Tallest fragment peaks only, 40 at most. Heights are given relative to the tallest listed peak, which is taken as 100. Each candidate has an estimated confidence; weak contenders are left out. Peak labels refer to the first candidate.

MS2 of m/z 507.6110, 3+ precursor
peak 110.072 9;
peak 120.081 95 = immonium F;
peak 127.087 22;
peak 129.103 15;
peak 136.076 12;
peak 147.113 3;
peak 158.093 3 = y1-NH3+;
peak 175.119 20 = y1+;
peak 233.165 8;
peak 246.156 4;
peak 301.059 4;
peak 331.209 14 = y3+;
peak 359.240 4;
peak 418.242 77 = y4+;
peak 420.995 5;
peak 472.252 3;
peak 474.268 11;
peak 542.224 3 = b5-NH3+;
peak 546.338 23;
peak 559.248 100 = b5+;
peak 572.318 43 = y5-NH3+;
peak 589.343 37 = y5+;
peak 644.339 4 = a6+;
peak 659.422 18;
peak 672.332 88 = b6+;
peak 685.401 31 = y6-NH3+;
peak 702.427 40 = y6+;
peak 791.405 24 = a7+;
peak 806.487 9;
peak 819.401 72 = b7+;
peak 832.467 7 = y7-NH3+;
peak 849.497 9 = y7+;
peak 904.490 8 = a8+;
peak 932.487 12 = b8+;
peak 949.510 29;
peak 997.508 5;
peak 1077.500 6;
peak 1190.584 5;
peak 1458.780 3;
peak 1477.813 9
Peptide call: REGTDLFLK[+43.0058]SGVR (90%)
Mods: carbamylation on K9
Calculated mass: 1519.8107 Da
Precursor mass error: +0.3 ppm
Share of listed intensity explained: 77%
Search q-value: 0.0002
Protein: Small ribosomal subunit protein uS4 (rpsD, A0A0M3F0X6)
Location: 14-26

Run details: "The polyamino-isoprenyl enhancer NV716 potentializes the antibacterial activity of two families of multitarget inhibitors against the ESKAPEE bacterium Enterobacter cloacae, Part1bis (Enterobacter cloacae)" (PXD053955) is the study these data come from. Species of origin: Enterobacter cloacae. Experimental condition: strain: ATCC 23355; material: cell lysate; extract: streptavidin enrichment of click-labelled proteins. For digestion, trypsin was used. The mass spectrometer was Q Exactive Plus. Fragment peaks have been charge-reduced to 1+ wherever their charge could be determined.